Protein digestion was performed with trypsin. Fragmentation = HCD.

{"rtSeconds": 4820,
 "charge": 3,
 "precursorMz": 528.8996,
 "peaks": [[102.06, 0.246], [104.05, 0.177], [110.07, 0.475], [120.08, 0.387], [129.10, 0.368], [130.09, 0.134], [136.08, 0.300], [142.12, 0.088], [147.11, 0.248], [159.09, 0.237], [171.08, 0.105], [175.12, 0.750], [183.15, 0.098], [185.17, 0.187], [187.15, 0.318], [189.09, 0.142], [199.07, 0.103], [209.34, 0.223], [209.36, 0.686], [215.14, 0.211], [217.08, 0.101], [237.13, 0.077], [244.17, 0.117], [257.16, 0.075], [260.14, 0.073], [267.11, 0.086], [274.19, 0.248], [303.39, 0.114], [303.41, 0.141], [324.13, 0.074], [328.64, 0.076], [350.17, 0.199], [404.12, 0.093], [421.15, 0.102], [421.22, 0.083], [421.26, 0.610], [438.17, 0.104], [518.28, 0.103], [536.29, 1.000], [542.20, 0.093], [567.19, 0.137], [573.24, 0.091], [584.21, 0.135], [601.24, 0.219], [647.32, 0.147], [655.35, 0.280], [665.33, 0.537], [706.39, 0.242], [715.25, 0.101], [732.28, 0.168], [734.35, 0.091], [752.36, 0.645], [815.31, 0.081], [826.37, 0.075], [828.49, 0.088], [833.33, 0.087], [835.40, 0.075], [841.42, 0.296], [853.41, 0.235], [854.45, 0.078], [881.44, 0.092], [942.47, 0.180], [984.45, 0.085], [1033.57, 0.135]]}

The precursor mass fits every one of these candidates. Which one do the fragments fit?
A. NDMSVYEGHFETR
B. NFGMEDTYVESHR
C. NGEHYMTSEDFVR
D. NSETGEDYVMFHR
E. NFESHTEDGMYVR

C, which is NGEHYMTSEDFVR. Compare the matched b and y ions: 1 for A, 1 for B, 12 for C, 1 for D and 2 for E.

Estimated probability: 99%
Annotation: E immonium (102.06), M immonium (104.05), H immonium (110.07), F immonium (120.08), Y immonium (136.08), int(TS-H2O) (171.08), y1 (175.12), int(TS) (189.09), int(SE-H2O) (199.07), int(SE) (217.08), y2-NH3 (257.16), int(EH) (267.11), y2 (274.19), int(GEH) (324.13), b4-NH3 (421.15), y3 (421.26), b4 (438.17), y4 (536.29), a5 (573.24), b5-NH3 (584.21), b5 (601.24), y5-H2O (647.32), y5 (665.33), b6-NH3 (715.25), b6 (732.28), y6-H2O (734.35), y6 (752.36), b7-H2O (815.31), b7 (833.33), y7-H2O (835.40), y7 (853.41), y8 (984.45)
Likely also present: ITWHELEK [z=2] - y1 (147.11), b2 (215.14), y4 (518.28), y5 (655.35), y6 (841.42), y7 (942.47)